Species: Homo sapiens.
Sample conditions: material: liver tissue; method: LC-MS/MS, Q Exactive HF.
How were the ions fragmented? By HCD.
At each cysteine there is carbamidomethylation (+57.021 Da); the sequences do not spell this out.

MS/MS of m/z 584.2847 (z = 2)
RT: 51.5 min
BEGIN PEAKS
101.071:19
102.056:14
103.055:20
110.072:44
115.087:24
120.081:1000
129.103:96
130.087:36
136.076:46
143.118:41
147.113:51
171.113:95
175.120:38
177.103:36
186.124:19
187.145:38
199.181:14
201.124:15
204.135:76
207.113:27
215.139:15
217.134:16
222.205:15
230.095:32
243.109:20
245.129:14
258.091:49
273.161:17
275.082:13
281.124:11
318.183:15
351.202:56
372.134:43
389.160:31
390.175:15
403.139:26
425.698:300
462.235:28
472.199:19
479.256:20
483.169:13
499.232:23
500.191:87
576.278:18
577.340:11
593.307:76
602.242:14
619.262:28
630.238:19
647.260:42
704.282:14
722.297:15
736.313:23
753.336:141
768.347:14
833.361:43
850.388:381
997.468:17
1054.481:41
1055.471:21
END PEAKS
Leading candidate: LGFPCNQFGK, probability 99%
PTMs: only the fixed ones
Formula: C53H78N14O14S
Mass error: +0.5 ppm
Intensity explained: 84%
Precursor neutral mass: 1166.555 Da
Assignments: 101.071 Imm-Q, 120.081 Imm-F, 129.103 y1-H2O, 130.087 y1-NH3, 143.118 a2, 147.113 y1, 171.113 b2, 186.124 y2-H2O, 204.135 y2, 217.134 internal-FP-CO, 230.095 internal-PC-CO, 243.109 internal-NQ, 245.129 internal-FP, 258.091 internal-PC, 275.082 internal-CN, 318.183 b3, 351.202 y3, 372.134 internal-PCN, 390.175 internal-NQF, 403.139 internal-CNQ, 425.698 y7++, 462.235 y4-NH3, 499.232 y8++, 500.191 internal-PCNQ, 576.278 y5-NH3, 593.307 y5, 647.260 internal-PCNQF, 704.282 internal-PCNQFG, 736.313 y6-NH3, 753.336 y6, 833.361 y7-NH3, 850.388 y7, 997.468 y8, 1054.481 y9